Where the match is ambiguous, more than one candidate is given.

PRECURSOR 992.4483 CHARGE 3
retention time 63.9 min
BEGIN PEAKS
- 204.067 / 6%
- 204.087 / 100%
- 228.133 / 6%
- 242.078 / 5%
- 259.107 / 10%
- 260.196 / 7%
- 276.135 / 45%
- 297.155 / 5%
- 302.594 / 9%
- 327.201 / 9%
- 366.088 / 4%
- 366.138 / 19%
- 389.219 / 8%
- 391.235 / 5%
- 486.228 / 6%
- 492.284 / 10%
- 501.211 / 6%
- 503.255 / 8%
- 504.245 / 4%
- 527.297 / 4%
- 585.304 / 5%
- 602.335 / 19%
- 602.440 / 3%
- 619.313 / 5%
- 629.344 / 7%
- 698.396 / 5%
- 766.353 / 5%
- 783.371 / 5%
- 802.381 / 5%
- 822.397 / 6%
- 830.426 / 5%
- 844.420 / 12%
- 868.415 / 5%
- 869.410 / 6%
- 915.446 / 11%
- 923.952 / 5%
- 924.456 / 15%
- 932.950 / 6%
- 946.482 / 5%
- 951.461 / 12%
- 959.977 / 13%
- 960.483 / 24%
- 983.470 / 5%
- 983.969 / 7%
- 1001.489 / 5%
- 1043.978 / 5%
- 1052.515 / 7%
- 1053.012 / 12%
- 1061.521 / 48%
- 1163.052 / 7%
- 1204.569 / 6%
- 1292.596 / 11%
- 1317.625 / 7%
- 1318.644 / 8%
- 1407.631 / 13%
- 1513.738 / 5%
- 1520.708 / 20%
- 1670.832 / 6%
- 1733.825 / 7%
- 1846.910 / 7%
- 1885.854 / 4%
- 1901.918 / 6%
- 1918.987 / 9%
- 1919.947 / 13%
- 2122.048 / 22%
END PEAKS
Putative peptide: not identified
Neutral mass: 2974.323 Da

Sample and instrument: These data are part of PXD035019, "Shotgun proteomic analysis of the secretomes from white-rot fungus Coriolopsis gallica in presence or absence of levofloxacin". Species of origin: Coriolopsis gallica. Experimental condition: strain: CLBE55 (BRFM 3473); material: culture supernatant (secretome); medium: M7 medium with 300 µM CuSO4. The digestion used trypsin. Source instrument: Q Exactive HF.